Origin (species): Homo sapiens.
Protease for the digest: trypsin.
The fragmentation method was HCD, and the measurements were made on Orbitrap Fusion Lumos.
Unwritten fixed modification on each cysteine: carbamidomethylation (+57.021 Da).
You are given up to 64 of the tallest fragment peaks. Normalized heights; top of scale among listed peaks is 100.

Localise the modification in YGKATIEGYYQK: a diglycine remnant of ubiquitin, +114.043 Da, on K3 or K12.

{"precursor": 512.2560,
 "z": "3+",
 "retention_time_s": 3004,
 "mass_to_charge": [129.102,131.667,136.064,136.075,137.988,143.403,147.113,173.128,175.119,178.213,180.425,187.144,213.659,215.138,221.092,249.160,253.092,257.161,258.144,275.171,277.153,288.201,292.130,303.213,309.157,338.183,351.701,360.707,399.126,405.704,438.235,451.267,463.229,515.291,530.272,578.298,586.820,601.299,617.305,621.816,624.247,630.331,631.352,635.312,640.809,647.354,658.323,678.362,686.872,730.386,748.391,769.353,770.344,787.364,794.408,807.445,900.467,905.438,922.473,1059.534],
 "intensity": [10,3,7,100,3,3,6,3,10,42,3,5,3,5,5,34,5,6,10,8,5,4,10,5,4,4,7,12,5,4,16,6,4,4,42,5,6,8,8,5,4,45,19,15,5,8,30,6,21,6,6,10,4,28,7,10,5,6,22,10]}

A fit to y3 at 438.235, y5 at 658.323 and y6 at 787.364 is obtained with K3 and not with K12. The modification is assigned to K3: YGK[GG]ATIEGYYQK.

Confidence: 0.99
Marked peaks: y1-H2O (129.10), Y immonium (136.08), y1 (147.11), b2 (221.09), y2-H2O (257.16), y2-NH3 (258.14), y2 (275.17), b5-H2O^2 (309.16), y3 (438.24), b3 (463.23), y4 (601.30), b5-H2O (617.31), b5 (635.31), y5 (658.32), b6-H2O (730.39), b6 (748.39), y6-H2O (769.35), y6-NH3 (770.34), y6 (787.36)